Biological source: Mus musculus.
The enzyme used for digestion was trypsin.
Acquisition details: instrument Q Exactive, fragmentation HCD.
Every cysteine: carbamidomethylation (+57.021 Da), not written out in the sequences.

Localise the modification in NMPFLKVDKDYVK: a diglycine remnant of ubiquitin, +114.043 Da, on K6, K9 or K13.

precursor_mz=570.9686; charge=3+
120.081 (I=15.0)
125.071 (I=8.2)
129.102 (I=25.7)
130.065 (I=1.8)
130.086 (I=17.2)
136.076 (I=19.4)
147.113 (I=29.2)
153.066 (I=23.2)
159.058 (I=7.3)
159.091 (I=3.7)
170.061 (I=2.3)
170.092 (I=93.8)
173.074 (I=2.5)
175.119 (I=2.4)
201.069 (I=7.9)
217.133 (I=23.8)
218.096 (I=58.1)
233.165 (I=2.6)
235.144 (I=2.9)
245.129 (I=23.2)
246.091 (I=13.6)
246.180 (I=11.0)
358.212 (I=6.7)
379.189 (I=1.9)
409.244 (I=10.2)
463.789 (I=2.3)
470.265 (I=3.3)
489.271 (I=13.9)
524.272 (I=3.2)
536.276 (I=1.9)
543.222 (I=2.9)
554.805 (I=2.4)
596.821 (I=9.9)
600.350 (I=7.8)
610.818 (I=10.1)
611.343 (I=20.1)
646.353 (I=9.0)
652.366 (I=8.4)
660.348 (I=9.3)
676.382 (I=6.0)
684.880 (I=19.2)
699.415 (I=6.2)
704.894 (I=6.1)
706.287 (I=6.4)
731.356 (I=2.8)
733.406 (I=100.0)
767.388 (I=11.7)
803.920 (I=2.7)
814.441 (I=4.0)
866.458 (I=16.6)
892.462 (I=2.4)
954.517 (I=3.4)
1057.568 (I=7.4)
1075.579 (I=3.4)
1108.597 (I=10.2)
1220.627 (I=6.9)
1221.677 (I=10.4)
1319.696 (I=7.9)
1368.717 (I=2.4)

K6 is the site: NMPFLK[+114.0429]VDKDYVK. For y5 at 652.366, y6 at 767.388 and y7 at 866.458, K6 gives a match and placement on K9 gives none. Placement on K6 fits y1 at 147.113, y6 at 767.388 and y7 at 866.458; placement on K13 does not.

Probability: 0.99
Fragment matches: 147.113: y1; 246.180: y2; 409.244: y3; 524.272: y4; 652.366: y5; 767.388: y6; 866.458: y7; 1108.597: y8; 554.805: y8^2; 1221.677: y9; 611.343: y9^2; 684.880: y10^2; 733.406: y11^2; 489.271: y11^3; 246.091: b2; 129.102: y1-18; 130.086: y1-17; 218.096: a2; 217.133: int. PF-28; 245.129: int. PF; 358.212: int. PFL; 600.350: int. PFLK[+114.0429]; 699.415: int. PFLK[+114.0429]V; 814.441: int. PFLK[+114.0429]VD; 120.081: imm(F); 136.076: imm(Y)